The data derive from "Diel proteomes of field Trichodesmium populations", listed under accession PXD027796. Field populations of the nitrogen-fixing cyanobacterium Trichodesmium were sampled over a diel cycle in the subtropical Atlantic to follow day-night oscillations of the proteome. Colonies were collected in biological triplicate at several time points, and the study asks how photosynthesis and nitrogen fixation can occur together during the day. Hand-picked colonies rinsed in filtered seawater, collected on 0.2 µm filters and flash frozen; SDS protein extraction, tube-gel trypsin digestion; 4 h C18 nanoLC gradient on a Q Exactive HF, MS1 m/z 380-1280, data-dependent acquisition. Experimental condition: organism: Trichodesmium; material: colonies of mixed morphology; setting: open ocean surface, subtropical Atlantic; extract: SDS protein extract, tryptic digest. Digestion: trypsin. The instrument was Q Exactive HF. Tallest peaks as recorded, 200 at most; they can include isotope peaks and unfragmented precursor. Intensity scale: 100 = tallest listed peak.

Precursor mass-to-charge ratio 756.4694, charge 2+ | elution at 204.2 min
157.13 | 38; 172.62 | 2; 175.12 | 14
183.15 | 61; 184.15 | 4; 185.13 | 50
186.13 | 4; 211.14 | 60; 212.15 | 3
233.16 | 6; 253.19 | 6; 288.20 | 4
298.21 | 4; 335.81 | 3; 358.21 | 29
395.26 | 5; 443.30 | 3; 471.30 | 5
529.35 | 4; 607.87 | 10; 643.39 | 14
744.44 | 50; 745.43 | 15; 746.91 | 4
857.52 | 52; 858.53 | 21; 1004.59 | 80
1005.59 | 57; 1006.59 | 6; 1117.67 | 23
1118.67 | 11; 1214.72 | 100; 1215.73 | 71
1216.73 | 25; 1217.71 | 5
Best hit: ALLPLFLTNQLLR, firm
Molecular formula: C72H122N18O17
Monoisotopic mass: 1510.9235 Da
Intensity explained: 96%
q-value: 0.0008
Neutral mass: 1510.924 Da
Peptide ends: one end was not made by the enzyme
Residues whose order the peaks leave open: A1-L2, Q10-L11
Ions assigned:
175.12	y1
288.20	y2
529.35	y4
643.39	y5
744.44	y6
857.52	y7
1004.59	y8
1117.67	y9
1214.72	y10
607.87	y10^2
185.13	b2
298.21	b3
395.26	b4
157.13	a2
183.15	int(LP-CO)
211.14	int(LP)
358.21	int(PLF)
471.30	int(LPLF)
184.15	int(LP-CO)+i
186.13	b2+i
212.15	int(LP)+i
745.43	y6+i
858.53	y7+i
1005.59	y8+i
1118.67	y9+i
1215.73	y10+i
1216.73	y10+2i